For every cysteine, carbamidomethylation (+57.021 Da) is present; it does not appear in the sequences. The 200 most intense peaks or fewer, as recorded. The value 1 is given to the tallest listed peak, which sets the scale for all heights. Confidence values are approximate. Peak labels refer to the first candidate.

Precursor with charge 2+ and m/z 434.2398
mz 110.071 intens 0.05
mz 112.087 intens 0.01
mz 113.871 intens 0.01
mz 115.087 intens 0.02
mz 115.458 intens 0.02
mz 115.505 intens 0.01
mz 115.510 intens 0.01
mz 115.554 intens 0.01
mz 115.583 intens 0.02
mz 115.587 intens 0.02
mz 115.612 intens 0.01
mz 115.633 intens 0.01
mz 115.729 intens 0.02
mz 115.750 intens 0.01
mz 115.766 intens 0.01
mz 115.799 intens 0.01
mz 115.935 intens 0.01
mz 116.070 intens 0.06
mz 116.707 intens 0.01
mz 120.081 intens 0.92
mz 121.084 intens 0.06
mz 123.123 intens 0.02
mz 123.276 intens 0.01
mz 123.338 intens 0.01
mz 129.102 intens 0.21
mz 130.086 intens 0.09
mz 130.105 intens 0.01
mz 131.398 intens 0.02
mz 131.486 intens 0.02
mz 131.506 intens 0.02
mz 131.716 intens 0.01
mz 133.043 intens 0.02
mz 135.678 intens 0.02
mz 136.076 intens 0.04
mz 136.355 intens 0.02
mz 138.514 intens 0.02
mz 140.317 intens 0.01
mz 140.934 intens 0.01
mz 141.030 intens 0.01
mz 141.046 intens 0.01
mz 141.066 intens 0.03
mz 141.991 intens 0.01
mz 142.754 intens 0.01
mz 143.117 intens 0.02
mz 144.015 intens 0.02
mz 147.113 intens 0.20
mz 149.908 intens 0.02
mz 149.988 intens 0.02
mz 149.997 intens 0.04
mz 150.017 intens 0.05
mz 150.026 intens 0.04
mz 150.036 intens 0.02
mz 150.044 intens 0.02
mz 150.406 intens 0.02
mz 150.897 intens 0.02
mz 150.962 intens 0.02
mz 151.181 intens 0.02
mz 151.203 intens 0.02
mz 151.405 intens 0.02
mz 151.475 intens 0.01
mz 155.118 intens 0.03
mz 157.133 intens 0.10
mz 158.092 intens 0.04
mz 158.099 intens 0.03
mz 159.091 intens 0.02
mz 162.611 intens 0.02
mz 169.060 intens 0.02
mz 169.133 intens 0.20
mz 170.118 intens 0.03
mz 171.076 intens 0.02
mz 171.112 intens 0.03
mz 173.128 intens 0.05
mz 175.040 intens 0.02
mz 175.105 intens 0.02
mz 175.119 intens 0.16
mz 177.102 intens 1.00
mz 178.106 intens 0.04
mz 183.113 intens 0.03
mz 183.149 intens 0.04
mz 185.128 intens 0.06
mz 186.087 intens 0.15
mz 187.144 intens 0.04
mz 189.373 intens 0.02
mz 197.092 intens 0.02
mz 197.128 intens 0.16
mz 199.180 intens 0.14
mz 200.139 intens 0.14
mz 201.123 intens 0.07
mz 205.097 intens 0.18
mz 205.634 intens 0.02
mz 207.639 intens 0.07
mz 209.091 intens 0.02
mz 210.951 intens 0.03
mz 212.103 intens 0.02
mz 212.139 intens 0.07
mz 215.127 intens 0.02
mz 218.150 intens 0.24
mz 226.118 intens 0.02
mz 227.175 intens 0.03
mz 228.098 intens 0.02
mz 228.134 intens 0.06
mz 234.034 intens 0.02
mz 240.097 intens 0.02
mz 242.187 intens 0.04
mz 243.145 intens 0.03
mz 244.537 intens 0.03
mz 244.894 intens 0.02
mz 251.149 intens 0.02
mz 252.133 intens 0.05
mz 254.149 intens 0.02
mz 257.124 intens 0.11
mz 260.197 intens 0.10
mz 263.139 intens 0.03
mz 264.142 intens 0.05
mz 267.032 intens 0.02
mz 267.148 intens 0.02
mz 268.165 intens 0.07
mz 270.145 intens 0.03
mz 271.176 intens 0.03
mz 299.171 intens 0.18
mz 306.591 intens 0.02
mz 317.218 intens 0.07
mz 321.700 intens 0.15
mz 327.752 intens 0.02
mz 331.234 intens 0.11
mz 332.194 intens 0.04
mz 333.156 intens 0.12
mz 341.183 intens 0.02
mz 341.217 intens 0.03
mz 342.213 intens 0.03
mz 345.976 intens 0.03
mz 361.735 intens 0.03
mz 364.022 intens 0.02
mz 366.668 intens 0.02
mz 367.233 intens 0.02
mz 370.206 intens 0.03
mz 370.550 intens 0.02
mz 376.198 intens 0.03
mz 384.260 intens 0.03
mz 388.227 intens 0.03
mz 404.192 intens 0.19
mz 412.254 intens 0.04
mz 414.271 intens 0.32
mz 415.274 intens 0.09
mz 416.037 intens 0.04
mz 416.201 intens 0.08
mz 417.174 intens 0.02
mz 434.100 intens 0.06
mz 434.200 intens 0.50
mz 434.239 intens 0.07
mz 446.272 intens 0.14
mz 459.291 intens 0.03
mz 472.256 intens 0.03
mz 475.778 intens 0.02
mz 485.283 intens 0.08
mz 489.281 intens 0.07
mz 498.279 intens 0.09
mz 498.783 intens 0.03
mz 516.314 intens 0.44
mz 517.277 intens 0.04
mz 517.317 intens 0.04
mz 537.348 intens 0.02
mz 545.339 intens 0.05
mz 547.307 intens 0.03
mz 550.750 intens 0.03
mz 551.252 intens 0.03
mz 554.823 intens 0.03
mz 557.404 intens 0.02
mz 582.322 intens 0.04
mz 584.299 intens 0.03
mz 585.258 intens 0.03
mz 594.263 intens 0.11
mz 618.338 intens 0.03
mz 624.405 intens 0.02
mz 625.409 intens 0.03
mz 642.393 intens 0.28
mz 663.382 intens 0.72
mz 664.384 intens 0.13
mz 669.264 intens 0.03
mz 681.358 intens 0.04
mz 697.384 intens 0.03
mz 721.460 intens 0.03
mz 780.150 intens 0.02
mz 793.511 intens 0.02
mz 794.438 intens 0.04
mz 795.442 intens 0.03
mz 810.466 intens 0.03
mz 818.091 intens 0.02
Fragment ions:
mz,ion
147.113,y1+ +K
260.197,y2+ +I
331.234,y3+ +A
459.291,y4+ +Q
516.314,y5+ +G
663.382,y6+ +F
332.194,y6++
205.097,b2+ +GF
129.102,y1-H2O+
130.086,y1-NH3+
242.187,y2-H2O+
177.102,a2+
434.239,precursor++
257.124,GQA internal
333.156,FGQ internal
370.206,GQAI internal
404.192,FGQA internal
120.081,immonium F
121.084,immonium F isotope
130.105,y1-H2O+ isotope
178.106,a2+ isotope
517.317,y5+ isotope
664.384,y6+ isotope
Possible sequences:
* GFFGQAIK | 99%
Modifications: none
Chemical formula: C42H62N10O10
Protein match: LIM domain kinase 2 (LIMK2, P53671)
Observed mass: 866.465 Da
Residues whose order the peaks leave open: G1-F2

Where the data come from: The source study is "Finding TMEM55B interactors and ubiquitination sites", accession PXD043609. In terms of species, the sample is from Homo sapiens. Recorded for this sample: strain: U2OS; material: cells; genotype: overexpression of TMEM55B-GFP; extract: GFP immunoprecipitation, gel bands. Digestion was done with trypsin. Spectra were acquired by HCD fragmentation; the instrument was Orbitrap Fusion Lumos.